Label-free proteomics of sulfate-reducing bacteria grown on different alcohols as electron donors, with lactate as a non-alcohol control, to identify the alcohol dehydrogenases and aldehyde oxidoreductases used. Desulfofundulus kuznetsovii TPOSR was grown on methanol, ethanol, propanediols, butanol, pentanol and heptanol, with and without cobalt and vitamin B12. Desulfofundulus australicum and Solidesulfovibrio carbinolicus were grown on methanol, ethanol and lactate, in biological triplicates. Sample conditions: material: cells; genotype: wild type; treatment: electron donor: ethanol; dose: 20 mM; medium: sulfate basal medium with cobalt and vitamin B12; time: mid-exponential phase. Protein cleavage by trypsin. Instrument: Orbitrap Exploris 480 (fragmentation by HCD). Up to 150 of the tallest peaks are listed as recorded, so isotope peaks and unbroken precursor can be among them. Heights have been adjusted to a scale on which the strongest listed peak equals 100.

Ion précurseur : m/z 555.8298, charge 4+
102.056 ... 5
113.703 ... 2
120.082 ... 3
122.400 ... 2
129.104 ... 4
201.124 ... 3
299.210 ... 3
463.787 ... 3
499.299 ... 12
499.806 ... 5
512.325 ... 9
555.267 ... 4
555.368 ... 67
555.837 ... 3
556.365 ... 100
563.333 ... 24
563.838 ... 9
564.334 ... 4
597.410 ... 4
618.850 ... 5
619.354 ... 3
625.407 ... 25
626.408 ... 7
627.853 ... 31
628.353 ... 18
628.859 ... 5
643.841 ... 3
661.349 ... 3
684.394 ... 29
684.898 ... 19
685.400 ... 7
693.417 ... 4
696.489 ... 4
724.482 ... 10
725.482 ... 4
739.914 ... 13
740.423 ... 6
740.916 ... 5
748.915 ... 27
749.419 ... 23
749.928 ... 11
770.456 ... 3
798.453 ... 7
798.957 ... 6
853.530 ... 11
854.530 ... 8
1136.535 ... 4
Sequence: LRELLVELEQARPTAVNLR [secure, 99%]
Theoretical neutral mass: 2219.2750 Da | Intensity explained: 59% | Backbone bonds with an ion: 9 of 18 | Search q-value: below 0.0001 | From protein: Methylthioribose-1-phosphate isomerase (mtnA, A0A4P6HIL0) | Measured neutral mass: 2219.290 Da
Peak identities:
102.056: imm(E)
463.787: y8++
499.299: y9++
512.325: b4
563.333: y10++
563.838: y10++ isotope
597.410: a5
618.850: y11-H2O++
619.354: y11-H2O++ isotope
625.407: b5
626.408: b5 isotope
627.853: y11++
628.353: y11++ isotope
628.859: y11++ 2nd isotope
684.394: y12++
684.898: y12++ isotope
685.400: y12++ 2nd isotope
724.482: b6
725.482: b6 isotope
739.914: y13-H2O++
740.423: y13-H2O++ isotope
748.915: y13++
749.419: y13++ isotope
770.456: y7
798.453: y14++
798.957: y14++ isotope
853.530: b7
854.530: b7 isotope